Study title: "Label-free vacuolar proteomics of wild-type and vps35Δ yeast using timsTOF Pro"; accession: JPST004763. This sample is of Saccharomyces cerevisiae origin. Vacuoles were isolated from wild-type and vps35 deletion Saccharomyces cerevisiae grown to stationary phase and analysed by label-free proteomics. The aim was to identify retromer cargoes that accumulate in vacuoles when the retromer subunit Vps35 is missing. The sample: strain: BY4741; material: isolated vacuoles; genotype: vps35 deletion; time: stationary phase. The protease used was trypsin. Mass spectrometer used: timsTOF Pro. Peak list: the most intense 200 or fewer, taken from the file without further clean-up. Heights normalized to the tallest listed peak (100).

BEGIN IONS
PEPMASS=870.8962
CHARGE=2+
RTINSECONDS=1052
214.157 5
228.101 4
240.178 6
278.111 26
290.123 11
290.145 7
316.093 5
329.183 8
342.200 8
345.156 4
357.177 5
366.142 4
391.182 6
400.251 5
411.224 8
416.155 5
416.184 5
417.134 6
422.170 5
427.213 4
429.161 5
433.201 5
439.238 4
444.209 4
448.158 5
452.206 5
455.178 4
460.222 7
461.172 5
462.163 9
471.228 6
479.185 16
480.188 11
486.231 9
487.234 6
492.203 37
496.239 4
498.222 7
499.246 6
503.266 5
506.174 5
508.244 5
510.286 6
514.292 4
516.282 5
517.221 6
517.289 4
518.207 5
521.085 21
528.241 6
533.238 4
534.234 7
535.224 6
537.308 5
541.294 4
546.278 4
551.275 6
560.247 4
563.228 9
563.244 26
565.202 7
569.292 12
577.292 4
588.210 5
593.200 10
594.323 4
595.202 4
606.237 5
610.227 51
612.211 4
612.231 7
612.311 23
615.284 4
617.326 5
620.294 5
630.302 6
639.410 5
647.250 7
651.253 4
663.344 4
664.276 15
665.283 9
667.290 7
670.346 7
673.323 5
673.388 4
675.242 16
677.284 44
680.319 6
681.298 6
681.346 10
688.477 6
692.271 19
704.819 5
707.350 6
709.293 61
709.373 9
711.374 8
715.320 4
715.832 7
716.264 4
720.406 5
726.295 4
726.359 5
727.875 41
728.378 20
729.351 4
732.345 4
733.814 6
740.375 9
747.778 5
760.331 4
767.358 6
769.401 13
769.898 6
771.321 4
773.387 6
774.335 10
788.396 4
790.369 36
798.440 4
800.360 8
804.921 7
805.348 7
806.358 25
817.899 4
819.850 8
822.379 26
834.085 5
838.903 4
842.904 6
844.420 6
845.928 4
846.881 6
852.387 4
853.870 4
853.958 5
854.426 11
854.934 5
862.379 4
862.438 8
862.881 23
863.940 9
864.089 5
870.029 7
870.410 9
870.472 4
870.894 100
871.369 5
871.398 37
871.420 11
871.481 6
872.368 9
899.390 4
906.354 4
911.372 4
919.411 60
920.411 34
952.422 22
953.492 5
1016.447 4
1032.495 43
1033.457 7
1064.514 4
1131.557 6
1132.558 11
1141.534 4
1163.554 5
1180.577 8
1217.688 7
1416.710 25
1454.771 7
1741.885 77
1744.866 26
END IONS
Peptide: NYSNMVLELNASDDR
Reliability: confident
Alternative assignments: none
Mods: none; Elemental formula: C71H113N21O28S; Precursor error: -0.4 ppm; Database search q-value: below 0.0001; Protein's organism: Saccharomyces cerevisiae; Order not shown by the fragments: N1-Y2, S3-N4, S12-D13, D14-R15
Fragment assignments: 290.145 (y2 +DR), 492.203 (y4 +SD), 563.244 (y5 +A), 677.284 (y6 +N), 790.369 (y7 +L), 919.411 (y8 +E), 1032.495 (y9 +L), 1131.557 (y10 +V), 732.345 (y13++ +SNM), 278.111 (b2 +NY), 479.185 (b4 +SN), 610.227 (b5 +M), 709.293 (b6 +V), 822.379 (b7 +L), 1064.514 (b9 +EL), 508.244 (y9-NH3++), 680.319 (y12-NH3++), 461.172 (b4-H2O), 462.163 (b4-NH3), 593.200 (b5-NH3), 692.271 (b6-NH3), 805.348 (b7-NH3), 681.298 (a6), 862.379 (precursor-NH3++), 870.894 (precursor++), 342.200 (int(VLE)), 345.156 (int(NMV)), 357.177 (int(ELN)), 480.188 (b4 iso1), 871.398 (precursor++ iso1), 920.411 (y8 iso1)